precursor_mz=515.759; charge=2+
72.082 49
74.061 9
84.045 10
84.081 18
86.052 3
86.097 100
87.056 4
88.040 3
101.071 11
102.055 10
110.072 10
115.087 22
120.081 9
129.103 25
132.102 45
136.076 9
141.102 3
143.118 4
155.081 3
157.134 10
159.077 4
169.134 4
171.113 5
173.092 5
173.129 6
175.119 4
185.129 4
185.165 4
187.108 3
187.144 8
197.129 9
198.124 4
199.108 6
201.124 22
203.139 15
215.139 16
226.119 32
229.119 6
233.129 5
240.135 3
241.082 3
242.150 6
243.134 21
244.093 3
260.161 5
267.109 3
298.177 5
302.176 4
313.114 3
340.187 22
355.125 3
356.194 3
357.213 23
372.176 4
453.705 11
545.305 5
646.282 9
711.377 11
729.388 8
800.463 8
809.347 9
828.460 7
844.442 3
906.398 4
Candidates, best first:
1. LEENSTPQL, high
Elemental formula: C43H71N11O18
Intensity explained: 41%
Bonds covered: 5 of 8
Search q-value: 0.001
Taxon: Homo sapiens
Measured neutral mass: 1029.503 Da
Residues the ladder does not order: L1-E2, N4-T6
What each peak is: 74.061 imm(T) | 84.045 imm(E-H2O) | 86.097 imm(L/I) | 87.056 imm(N) | 101.071 imm(Q) | 102.055 imm(E) | 132.102 y1 | 215.139 a2 | 242.150 y2-H2O | 243.134 b2 | 260.161 y2 | 340.187 y3-NH3 | 357.213 y3 | 372.176 b3

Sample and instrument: The sample was obtained from Homo sapiens. Enzyme field: none; sample not digested. These are HCD spectra acquired on Q Exactive HF.